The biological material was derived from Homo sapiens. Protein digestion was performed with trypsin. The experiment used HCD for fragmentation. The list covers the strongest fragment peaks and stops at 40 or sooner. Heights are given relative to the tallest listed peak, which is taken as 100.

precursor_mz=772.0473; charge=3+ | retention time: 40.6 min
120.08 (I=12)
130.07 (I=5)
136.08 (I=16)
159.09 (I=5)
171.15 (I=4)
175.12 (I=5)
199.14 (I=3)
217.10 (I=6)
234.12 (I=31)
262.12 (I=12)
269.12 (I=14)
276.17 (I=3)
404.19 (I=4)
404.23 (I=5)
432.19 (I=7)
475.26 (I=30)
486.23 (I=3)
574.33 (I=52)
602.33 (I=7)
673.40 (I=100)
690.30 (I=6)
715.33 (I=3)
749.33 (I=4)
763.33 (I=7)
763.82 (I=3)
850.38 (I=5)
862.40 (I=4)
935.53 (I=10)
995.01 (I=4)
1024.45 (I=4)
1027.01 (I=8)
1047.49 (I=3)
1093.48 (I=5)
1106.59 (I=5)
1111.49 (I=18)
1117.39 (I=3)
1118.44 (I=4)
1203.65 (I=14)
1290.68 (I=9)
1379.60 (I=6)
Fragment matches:
| m/z | ion |
|---|---|
| 673.40 | y6 |
| 574.33 | y5 |
| 234.12 | a2 |
| 475.26 | y4 |
| 1111.49 | b9 |
| 136.08 | Imm-Y |
| 269.12 | int PGN |
| 1203.65 | y11 |
| 120.08 | Imm-F |
| 262.12 | b2 |
| 935.53 | y8 |
| 1290.68 | y12 |
| 1027.01 | y18(2+) |
| 432.19 | int PGNY |
| 602.33 | y11(2+) |
| 690.30 | b12(2+) |
| 1379.60 | b12 |
| 1106.59 | y10 |
| 404.23 | y3 |
| 1093.48 | b9-H2O |
| 175.12 | y1 |
| 171.15 | int VV-CO |
| 1024.45 | b8 |
| 995.01 | y18-CH4SO(2+) |
| 1047.49 | b9-CH4SO |
| 199.14 | int VV |
| 276.17 | y2 |
Match: NFTM[Oxidation]TYHLSPGNYVVVAQTR, 99%
Calculated monoisotopic mass: 2313.1212 Da | Error: -0.5 ppm | Bond coverage: 11 of 19 | Protein match: Calpain-13 (CAPN13, Q6MZZ7) | Location: 444-463 | Neutral mass: 2313.120 Da | Residues the ladder does not order: N1-F2, T3-L8, G11-N12, Y13-V14